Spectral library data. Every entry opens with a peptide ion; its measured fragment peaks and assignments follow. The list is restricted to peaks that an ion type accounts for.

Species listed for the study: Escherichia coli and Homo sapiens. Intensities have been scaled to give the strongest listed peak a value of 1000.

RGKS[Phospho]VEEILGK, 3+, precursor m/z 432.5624
m/z = 102.055 int = 135 ann = E immonium
m/z = 112.087 int = 130 ann = R-NH3 immonium
m/z = 129.102 int = 690 ann = y1-H2O
m/z = 130.086 int = 375 ann = y1-NH3
m/z = 147.112 int = 337 ann = y1
m/z = 186.123 int = 263 ann = y2-H2O
m/z = 187.107 int = 122 ann = y2-NH3
m/z = 197.103 int = 105 ann = b2-NH3
m/z = 204.134 int = 814 ann = y2
m/z = 206.126 int = 126 ann = b4-H3PO4++
m/z = 214.129 int = 132 ann = b2
m/z = 255.660 int = 194 ann = b5-H3PO4++
m/z = 317.218 int = 575 ann = y3
m/z = 325.197 int = 143 ann = b3-NH3
m/z = 342.224 int = 1000 ann = b3
m/z = 372.175 int = 107 ann = int EEI
m/z = 384.703 int = 203 ann = b7-H3PO4++
m/z = 399.902 int = 253 ann = p-H3PO4+++
m/z = 411.245 int = 298 ann = b4-H3PO4
m/z = 430.301 int = 180 ann = y4
m/z = 441.244 int = 129 ann = b8-H3PO4++
m/z = 559.344 int = 223 ann = y5
m/z = 670.375 int = 157 ann = y6-H2O
m/z = 688.386 int = 292 ann = y6
m/z = 768.398 int = 320 ann = b7-H3PO4
m/z = 881.482 int = 136 ann = b8-H3PO4
Confidence: 99%

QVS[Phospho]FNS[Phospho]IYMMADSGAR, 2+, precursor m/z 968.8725
m/z = 120.080 int = 211 ann = F immonium
m/z = 136.075 int = 281 ann = Y immonium
m/z = 175.118 int = 325 ann = y1
m/z = 200.139 int = 209 ann = a2
m/z = 216.100 int = 161 ann = int SGA
m/z = 297.156 int = 139 ann = b3-H3PO4
m/z = 390.208 int = 466 ann = y4
m/z = 505.237 int = 238 ann = y5
m/z = 576.272 int = 161 ann = y6
m/z = 707.312 int = 299 ann = y7
m/z = 838.353 int = 446 ann = y8
m/z = 1001.415 int = 1000 ann = y9
m/z = 1114.493 int = 212 ann = y10
m/z = 1183.518 int = 180 ann = y11-H3PO4
m/z = 1297.560 int = 243 ann = y12-H3PO4
Confidence: 99%